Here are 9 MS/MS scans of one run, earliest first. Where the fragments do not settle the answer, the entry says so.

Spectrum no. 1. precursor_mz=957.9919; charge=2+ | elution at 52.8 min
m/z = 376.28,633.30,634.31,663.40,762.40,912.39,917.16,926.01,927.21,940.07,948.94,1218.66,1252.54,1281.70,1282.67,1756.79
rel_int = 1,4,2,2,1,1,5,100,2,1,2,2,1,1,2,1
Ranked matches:
  [TMT6plex]-C[Carbamidomethyl]QDETQM[Oxidation]ISSLK[TMT6plex] as its M+1 isotope: 0.90
Modified residues: a TMT 6/10/11-plex tag on the N-terminus, carbamidomethylation on C1, oxidation on M7 and a TMT 6/10/11-plex tag on K12
Calculated mass: 1912.9640 Da
Intensity explained: 9%
From protein: Epidermal growth factor receptor substrate 15-like 1 (EPS15L1, Q9UBC2)
Location: 470-481
Interpreted peaks: {"376.28": "y1", "633.30": "b3", "634.31": "b3 M+1", "663.40": "y4", "762.40": "b4", "1281.70": "y9"}

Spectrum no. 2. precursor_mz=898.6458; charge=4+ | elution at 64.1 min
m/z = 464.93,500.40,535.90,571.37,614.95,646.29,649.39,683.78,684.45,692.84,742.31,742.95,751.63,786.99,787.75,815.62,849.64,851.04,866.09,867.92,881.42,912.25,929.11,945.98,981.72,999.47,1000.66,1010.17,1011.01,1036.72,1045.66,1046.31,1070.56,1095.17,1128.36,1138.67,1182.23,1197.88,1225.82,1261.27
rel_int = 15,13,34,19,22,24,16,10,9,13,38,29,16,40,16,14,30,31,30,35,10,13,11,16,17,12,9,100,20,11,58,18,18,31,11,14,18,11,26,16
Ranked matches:
  [TMT6plex]-TDEAPQGAAASSSVAGAVGMTTSGESESDDSEM[Oxidation]GR as its M+1 isotope: 0.85
Modified residues: a TMT 6/10/11-plex tag on the N-terminus and oxidation on M33
Calculated mass: 3589.5471 Da
Intensity explained: 60%
Interpreted peaks: {"535.90": "b9^2", "646.29": "b4", "786.99": "b15^2", "851.04": "b17^2", "867.92": "y16^2", "912.25": "y8", "929.11": "b19^2", "945.98": "y18^2", "981.72": "y19^2", "999.47": "b8", "1000.66": "b8 M+1", "1010.17": "y20^2", "1045.66": "y21^2", "1070.56": "b9", "1095.17": "y22^2", "1128.36": "y10", "1138.67": "y23^2", "1182.23": "y24^2", "1225.82": "y25^2", "1261.27": "y26^2"}

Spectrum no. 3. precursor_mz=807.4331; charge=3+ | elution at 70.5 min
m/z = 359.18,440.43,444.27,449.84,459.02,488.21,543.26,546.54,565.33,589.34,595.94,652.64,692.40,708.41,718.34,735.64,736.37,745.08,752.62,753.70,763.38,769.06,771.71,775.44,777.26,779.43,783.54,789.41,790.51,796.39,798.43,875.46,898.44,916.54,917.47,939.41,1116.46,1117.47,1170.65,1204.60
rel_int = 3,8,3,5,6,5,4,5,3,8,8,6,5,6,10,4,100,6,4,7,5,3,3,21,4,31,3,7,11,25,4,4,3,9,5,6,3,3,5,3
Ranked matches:
  [TMT6plex]-RPPSPDVIVLSDNEQPSSPR as its M+1 isotope: 0.75
Interpreted peaks: {"359.18": "y3", "440.43": "b6^2", "543.26": "y5", "546.54": "b8^2", "595.94": "b9^2", "652.64": "b10^2", "736.37": "a5", "753.70": "b12^2", "1116.46": "y10"}

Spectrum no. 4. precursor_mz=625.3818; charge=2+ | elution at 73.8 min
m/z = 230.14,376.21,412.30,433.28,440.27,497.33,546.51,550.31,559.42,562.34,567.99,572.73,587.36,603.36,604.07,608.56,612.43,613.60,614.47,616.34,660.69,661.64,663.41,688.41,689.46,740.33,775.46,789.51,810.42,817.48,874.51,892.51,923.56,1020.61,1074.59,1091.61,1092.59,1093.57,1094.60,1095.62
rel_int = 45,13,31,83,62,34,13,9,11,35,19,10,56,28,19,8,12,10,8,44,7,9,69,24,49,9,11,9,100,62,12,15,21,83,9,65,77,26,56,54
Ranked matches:
  [TMT6plex]-PIFTEGK[TMT6plex]: 0.99
Modified residues: a TMT 6/10/11-plex tag on the N-terminus and a TMT 6/10/11-plex tag on K7
Calculated mass: 1248.7484 Da
Intensity explained: 47%
From protein: Pyruvate dehydrogenase phosphatase regulatory subunit, mitochondrial (PDPR, Q8NCN5)
Location: 311-317
Interpreted peaks: {"376.21": "y1", "412.30": "a2", "433.28": "y2", "440.27": "b2", "559.42": "a3", "562.34": "y3", "587.36": "b3", "616.34": "parent-H2O^2", "663.41": "y4", "688.41": "b4", "810.42": "y5", "817.48": "b5", "874.51": "b6", "923.56": "y6"}

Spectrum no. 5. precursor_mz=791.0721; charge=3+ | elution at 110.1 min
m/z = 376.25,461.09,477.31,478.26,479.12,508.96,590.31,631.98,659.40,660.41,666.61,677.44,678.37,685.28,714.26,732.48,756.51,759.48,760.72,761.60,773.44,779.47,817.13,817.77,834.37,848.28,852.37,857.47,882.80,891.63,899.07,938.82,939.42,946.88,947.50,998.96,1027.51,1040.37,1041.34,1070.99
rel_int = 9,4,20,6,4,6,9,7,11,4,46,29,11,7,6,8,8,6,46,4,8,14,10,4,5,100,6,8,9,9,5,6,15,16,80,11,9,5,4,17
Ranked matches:
  C[Carbamidomethyl]ASC[Carbamidomethyl]PYLGMPAFK[TMT6plex]PGEK[TMT6plex]: 0.99
Modified residues: carbamidomethylation on C1, carbamidomethylation on C4, a TMT 6/10/11-plex tag on K13 and a TMT 6/10/11-plex tag on K17
Calculated mass: 2370.1940 Da
Intensity explained: 66%
From protein: Anamorsin (CIAPIN1, Q6FI81)
Location: 285-301
Interpreted peaks: {"376.25": "y1", "461.09": "b4-H2O", "508.96": "y5^2", "631.98": "y13^3", "659.40": "y4", "660.41": "y4 M+1", "666.61": "y8^2", "685.28": "y14^3", "714.26": "y15^3", "760.72": "y10^2", "817.13": "y11^2", "834.37": "b7-H2O", "848.28": "b13-H2O^2 or b13-NH3^2", "852.37": "b7", "947.50": "y13^2", "998.96": "b16^2", "1027.51": "y14^2", "1040.37": "b9", "1070.99": "y15^2"}

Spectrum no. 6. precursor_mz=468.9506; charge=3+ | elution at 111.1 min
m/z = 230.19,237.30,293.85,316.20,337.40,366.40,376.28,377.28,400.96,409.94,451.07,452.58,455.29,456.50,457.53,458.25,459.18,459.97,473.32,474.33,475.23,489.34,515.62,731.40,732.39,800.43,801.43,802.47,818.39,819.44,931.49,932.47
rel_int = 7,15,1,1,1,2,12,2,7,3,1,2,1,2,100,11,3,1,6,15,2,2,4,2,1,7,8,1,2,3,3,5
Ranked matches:
  [TMT6plex]-DLESLEIK[TMT6plex]: 0.90
Modified residues: a TMT 6/10/11-plex tag on the N-terminus and a TMT 6/10/11-plex tag on K8
Calculated mass: 1403.8277 Da
Intensity explained: 31%
From protein: Intermembrane lipid transfer protein VPS13B (VPS13B, Q7Z7G8)
Location: 1210-1217
Interpreted peaks: {"366.40": "y4^2", "376.28": "y1", "377.28": "y1 M+1", "409.94": "y5^2", "458.25": "b2", "459.18": "b2 M+1", "474.33": "y6^2", "489.34": "y2", "731.40": "y4", "732.39": "y4 M+1", "800.43": "y5-H2O", "801.43": "y5-NH3", "802.47": "y5-NH3 M+1", "818.39": "y5"}

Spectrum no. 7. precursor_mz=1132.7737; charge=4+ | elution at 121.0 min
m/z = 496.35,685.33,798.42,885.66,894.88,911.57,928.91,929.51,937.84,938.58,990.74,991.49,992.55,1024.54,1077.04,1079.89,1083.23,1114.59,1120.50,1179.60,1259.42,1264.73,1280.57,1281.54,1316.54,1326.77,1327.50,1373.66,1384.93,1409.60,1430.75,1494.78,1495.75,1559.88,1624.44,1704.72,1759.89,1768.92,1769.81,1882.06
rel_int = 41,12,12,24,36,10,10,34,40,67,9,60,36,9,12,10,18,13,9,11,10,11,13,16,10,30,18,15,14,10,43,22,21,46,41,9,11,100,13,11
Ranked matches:
  [TMT6plex]-QDTYVSTPSEIHSLSPGEQTEDDLEEEC[Carbamidomethyl]EPEEM[Oxidation]LK[TMT6plex] as its M+2 isotope: 0.85
Modified residues: a TMT 6/10/11-plex tag on the N-terminus, carbamidomethylation on C28, oxidation on M33 and a TMT 6/10/11-plex tag on K35
Calculated mass: 4525.0566 Da
Intensity explained: 32%
From protein: WD repeat-containing protein 62 (WDR62, O43379)
Location: 779-813
Interpreted peaks: {"496.35": "y6^2", "937.84": "b15^2", "991.49": "y6", "992.55": "y6 M+1", "1024.54": "b7", "1079.89": "b18^2", "1120.50": "y7", "1280.57": "y8", "1316.54": "b22^2", "1326.77": "y20^2", "1373.66": "b23^2", "1409.60": "y9", "1494.78": "b25^2"}

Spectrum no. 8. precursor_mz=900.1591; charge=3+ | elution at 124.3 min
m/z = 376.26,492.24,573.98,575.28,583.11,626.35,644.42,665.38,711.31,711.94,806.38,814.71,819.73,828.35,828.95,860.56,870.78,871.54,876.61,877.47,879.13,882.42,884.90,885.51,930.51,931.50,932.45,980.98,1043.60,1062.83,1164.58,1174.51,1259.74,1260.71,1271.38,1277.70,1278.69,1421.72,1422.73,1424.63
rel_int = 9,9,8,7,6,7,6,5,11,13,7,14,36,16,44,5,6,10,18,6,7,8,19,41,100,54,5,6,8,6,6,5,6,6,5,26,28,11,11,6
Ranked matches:
  [TMT6plex]-PGIFYQQTLPGSHIPEEAQK[TMT6plex]: 0.90
Modified residues: a TMT 6/10/11-plex tag on the N-terminus and a TMT 6/10/11-plex tag on K20
Calculated mass: 2697.4532 Da
Intensity explained: 52%
From protein: Centrosome-associated protein ALMS1 (ALMS1, Q8TCU4)
Location: 1198-1217
Interpreted peaks: {"376.26": "y1", "575.28": "y3", "626.35": "b4-H2O", "644.42": "b4", "711.31": "y11^2", "828.35": "b13^2", "882.42": "y14^2", "884.90": "b14^2", "930.51": "y6", "931.50": "y6 M+1", "1043.60": "y7", "1062.83": "b17^2", "1164.58": "b8", "1259.74": "b9-H2O", "1260.71": "b9-NH3", "1277.70": "b9", "1421.72": "y11", "1422.73": "y11 M+1"}

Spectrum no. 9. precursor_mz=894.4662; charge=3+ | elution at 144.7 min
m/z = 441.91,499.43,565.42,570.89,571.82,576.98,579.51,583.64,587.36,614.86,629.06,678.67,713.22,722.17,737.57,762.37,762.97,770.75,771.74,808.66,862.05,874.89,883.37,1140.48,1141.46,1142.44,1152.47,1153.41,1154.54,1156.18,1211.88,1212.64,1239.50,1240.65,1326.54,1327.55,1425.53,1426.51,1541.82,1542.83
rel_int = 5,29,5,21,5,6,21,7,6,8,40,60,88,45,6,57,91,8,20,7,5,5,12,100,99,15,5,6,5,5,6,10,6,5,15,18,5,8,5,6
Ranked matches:
  [TMT6plex]-K[TMT6plex]PVVDC[Carbamidomethyl]VVSVPC[Carbamidomethyl]FYT[Dehydrated]DAER: 0.40
  [TMT6plex]-K[TMT6plex]PVVDC[Carbamidomethyl]VVSVPC[Carbamidomethyl]FYTD[Dehydrated]AER: 0.35
  [TMT6plex]-K[TMT6plex]PVVDC[Carbamidomethyl]VVSVPC[Carbamidomethyl]FYTDAE[Dehydrated]R: 0.10
The doubt is over which residue is modified.
From protein: Heat shock 70 kDa protein 4 (HSPA4, P34932)
Location: 135-153
Interpreted peaks for the leading candidate: {"441.91": "b4^2", "499.43": "b5^2", "570.89": "y9^2", "579.51": "b6^2", "587.36": "b1", "629.06": "b7^2", "678.67": "b8^2", "713.22": "y12^2", "722.17": "b9^2", "762.97": "y13^2", "771.74": "b10^2", "883.37": "y7", "1140.48": "y9", "1239.50": "y10", "1240.65": "y10 M+1", "1326.54": "y11", "1425.53": "y12", "1541.82": "b10"}

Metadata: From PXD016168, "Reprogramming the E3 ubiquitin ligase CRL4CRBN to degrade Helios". organism=Homo sapiens. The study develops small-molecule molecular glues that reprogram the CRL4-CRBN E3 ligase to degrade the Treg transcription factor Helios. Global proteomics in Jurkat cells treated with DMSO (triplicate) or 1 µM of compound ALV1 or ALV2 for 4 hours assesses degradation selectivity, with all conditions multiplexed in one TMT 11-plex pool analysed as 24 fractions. Digestion: trypsin. Instrument: Orbitrap Fusion Lumos (fragmentation by CID). Fragments were measured at unit resolution, so match them within 0.5 m/z.